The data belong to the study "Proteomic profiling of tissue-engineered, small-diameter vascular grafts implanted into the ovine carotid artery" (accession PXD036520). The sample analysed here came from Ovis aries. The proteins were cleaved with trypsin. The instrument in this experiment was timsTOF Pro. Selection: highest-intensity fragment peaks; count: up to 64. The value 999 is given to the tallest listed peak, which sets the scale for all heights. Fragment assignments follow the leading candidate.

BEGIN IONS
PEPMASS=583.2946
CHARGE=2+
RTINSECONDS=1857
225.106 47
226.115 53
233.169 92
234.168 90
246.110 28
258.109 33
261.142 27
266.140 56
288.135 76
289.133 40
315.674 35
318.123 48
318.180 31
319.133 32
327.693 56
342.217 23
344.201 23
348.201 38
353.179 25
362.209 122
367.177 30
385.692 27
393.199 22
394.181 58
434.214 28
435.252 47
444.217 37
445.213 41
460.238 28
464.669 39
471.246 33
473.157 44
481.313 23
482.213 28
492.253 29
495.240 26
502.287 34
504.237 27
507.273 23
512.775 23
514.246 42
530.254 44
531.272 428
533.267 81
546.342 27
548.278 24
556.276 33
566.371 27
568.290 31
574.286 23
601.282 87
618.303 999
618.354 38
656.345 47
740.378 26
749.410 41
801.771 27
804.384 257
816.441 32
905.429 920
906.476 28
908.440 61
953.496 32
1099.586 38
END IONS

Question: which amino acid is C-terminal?
Arginine, symbol R.

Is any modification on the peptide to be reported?
Yes, the following: carbamidomethylation on C8.

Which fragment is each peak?
434.214 -> y3 +VC[+57.0215]R | 531.272 -> y4 +P | 266.140 -> y4²⁺ | 618.303 -> y5 +S | 804.384 -> y6 +W | 905.429 -> y7 +T | 362.209 -> b3 +FIT | 318.123 -> y2-NH3 | 514.246 -> y4-NH3 | 601.282 -> y5-NH3 | 394.181 -> y6-NH3²⁺ | 444.217 -> y7-H2O²⁺ | 344.201 -> b3-H2O | 574.286 -> prec-H2O²⁺ | 288.135 -> int. TW

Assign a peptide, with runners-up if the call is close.
1) FITWSPVC[+57.0215]R (prob. 99%)

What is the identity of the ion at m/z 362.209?
The peak at m/z 362.209 is b3: the first 3 residues (FIT), charge 1+.